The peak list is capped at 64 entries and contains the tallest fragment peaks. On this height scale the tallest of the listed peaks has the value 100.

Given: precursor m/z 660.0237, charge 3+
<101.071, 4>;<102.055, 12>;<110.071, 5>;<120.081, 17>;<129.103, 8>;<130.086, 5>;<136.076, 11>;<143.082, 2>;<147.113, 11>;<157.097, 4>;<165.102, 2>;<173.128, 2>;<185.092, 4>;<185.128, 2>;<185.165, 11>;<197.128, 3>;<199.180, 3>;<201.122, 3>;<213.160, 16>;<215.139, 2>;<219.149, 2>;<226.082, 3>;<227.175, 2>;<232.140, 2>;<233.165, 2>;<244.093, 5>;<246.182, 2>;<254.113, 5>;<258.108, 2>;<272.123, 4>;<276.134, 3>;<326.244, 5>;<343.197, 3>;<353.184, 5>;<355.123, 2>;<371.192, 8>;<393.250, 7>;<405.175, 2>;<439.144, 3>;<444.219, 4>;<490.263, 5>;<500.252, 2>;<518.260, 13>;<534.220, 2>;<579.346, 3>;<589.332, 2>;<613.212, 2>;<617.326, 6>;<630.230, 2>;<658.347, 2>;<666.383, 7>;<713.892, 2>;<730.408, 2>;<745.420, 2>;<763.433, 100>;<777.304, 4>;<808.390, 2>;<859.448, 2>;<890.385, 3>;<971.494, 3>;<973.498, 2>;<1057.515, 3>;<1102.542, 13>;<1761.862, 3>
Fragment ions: y7 = 763.433; immonium F = 120.081; b2 = 213.160; int. IFQE = 518.260; b9 = 1102.542; immonium E = 102.055; a2 = 185.165; y1 = 147.113; y1-H2O = 129.103; int. PSSV = 371.192; y3 = 393.250; y6 = 666.383; int. PSSVFV = 617.326; y1-NH3 = 130.086; b3 = 326.244; int. PSS-H2O = 254.113; int. EN = 244.093; int. PS = 185.092; immonium Q = 101.071; int. PSS = 272.123; int. PS-CO = 157.097; int. EN-H2O = 226.082; int. FQ = 276.134; int. LI-CO = 199.180; y5 = 579.346; y3++ = 197.128; int. LI = 227.175; b7 = 859.448; int. QE = 258.108; b6 = 730.408; int. FQEE = 534.220; int. FQE = 405.175; y7-H2O = 745.420; b8 = 973.498; y2 = 246.182
Candidates, best first:
  VLIFQEENEIPSSVFVK (prob. 99%)
Mods: none
Calculated monoisotopic mass: 1977.0459 Da
Mass error: +1.7 ppm
Organism: Danio rerio
Residues the ladder does not order: V1-L2, F4-E6, S13-V14

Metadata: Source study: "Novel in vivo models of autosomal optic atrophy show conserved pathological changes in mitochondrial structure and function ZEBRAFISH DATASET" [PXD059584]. Species of origin: Danio rerio. Conditions of this sample: material: larval heads. Cleavage enzyme: trypsin. Spectrometer: Q Exactive. Where isotope peaks gave a fragment's charge, it was converted to its singly charged m/z.